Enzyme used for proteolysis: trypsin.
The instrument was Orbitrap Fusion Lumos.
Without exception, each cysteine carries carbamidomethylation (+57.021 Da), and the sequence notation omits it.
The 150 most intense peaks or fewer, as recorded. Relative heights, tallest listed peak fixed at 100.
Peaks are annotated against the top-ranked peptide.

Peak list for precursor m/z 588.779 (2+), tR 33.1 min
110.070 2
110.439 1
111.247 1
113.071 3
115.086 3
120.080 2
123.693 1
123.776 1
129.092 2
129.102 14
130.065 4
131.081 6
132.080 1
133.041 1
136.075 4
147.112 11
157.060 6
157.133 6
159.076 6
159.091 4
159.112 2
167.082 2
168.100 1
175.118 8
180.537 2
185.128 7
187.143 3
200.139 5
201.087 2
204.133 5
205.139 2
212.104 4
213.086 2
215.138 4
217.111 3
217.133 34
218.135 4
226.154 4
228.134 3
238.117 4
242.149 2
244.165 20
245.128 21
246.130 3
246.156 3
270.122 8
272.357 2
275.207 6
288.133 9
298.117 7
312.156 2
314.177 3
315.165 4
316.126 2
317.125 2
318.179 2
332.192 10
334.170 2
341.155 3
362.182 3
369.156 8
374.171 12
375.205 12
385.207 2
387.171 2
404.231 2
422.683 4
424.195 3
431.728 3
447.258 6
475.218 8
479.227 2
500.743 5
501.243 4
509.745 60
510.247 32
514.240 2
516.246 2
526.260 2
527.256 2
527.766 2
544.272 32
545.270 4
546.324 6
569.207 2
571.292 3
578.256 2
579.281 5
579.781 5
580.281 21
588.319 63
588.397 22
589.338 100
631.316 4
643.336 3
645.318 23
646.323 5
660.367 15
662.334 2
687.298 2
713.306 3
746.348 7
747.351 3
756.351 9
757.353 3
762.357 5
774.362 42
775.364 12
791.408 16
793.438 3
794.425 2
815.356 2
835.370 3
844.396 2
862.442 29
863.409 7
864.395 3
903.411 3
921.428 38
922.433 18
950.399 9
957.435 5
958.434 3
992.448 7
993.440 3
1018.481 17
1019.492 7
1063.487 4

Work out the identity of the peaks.
| m/z | ion |
|---|---|
| 147.112 | y1 +K |
| 204.133 | y2 +G |
| 332.192 | y3 +Q |
| 544.272 | y5 +PD |
| 645.318 | y6 +T |
| 774.362 | y7 +E |
| 921.428 | y8 +F |
| 1018.481 | y9 +P |
| 509.745 | y9(2+) |
| 159.076 | b2 +GT |
| 129.102 | y1-18 |
| 315.165 | y3-17 |
| 526.260 | y5-18 |
| 756.351 | y7-18 |
| 903.411 | y8-18 |
| 500.743 | y9-18(2+) |
| 238.117 | b3-18 |
| 131.081 | a2 |
| 228.134 | a3 |
| 374.171 | int PFE |
| 475.218 | int TPFE |
| 687.298 | int PFETPD |
| 120.080 | imm F |
| 205.139 | y2 iso1 |
| 501.243 | y9-18(2+) iso1 |
| 510.247 | y9(2+) iso1 |
| 545.270 | y5 iso1 |
| 646.323 | y6 iso1 |
| 757.353 | y7-18 iso1 |
| 775.364 | y7 iso1 |
| 922.433 | y8 iso1 |
| 1019.492 | y9 iso1 |

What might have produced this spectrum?
GTPFETPDQGK
Probability: 99%
Also possible: none
Likely co-fragmented peptide: EWAMNVGDKK/2 at m/z 589.29, with y2 275.207, b2 316.126, y4 447.258, y5 546.324, y6 660.367, y7 791.408, y8 862.442